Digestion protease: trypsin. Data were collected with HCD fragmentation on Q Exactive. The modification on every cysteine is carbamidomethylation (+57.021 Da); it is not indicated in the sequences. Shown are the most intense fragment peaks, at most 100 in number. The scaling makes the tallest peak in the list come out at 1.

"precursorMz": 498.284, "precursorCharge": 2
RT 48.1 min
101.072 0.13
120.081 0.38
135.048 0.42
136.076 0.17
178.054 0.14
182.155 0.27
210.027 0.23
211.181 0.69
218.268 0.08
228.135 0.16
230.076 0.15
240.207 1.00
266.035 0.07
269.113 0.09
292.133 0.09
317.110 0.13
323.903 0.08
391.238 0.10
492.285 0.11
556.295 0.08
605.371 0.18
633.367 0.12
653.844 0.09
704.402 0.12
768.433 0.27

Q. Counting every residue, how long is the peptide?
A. 9 residues in total.

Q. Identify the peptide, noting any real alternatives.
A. GAVYLTMLK, high

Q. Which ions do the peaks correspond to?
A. y3 +MLK 391.238, y4 +T 492.285, y5 +L 605.371, y6 +Y 768.433, b3 +GAV 228.135, a2 101.072, Y immonium 136.076

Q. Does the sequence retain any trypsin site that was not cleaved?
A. There are none.